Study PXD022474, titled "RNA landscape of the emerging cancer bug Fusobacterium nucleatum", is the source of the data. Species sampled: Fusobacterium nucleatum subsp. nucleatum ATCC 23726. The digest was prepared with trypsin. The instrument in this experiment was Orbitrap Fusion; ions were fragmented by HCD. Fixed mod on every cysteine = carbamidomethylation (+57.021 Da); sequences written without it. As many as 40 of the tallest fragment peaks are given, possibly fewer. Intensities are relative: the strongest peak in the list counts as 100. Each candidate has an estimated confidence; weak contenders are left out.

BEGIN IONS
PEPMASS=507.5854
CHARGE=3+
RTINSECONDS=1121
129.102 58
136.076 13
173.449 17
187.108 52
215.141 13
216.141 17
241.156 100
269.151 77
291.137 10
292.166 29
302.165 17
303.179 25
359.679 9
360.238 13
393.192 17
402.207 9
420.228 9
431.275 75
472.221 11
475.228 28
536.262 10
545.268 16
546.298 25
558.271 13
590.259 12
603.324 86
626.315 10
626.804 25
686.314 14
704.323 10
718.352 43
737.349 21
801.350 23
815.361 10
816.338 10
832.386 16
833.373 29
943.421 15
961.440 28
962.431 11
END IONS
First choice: [+27.9949]-LEYKQNNGDAGRK
Conf.: 75%
Not ruled out: LEYK[+27.9949]QNNGDAGRK, 10%
The doubt is over which residue is modified.
From protein: Major outer membrane protein (HMPREF0397_1003, D5RCR8)
Labelled peaks (first sequence): {"y(1)-18": 129.102, "Y immonium": 136.076, "y(4)^2": 216.141, "y(6)^2": 302.165, "y(3)": 360.238, "internal YKQ": 420.228, "y(4)": 431.275, "b(4)-17": 545.268, "y(5)": 546.298, "y(6)": 603.324}